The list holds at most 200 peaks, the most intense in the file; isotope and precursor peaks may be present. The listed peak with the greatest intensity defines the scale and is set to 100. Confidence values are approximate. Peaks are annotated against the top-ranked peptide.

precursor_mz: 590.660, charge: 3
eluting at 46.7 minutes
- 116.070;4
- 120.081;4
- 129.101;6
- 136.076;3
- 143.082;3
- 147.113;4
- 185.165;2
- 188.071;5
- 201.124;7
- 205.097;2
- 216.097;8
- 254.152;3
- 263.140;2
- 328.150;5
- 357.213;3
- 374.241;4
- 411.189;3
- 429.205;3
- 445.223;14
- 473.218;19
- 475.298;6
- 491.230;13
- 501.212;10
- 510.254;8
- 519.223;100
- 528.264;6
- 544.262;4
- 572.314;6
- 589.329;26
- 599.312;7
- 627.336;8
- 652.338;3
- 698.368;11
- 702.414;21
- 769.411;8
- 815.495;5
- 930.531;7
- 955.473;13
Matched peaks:
147.113	y1
374.241	y3
702.414	y6
815.495	y7
930.531	y8
572.314	y11^2+
528.264	b5
627.336	b6
698.368	b7
769.411	b8
955.473	b10
129.101	y1-H2O
357.213	y3-NH3
510.254	b5-H2O
328.150	int. PET
ID: VPETTVAAADLLNTNIK (confidence 99%)
Monoisotopic mass: 1768.9571 Da
Backbone bonds with an ion: 9 of 16
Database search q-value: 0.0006
Observed mass: 1768.958 Da
Order not shown by the fragments: V1-T5, L12-T14, N15-I16

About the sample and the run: The peptides come from proteins digested with trypsin.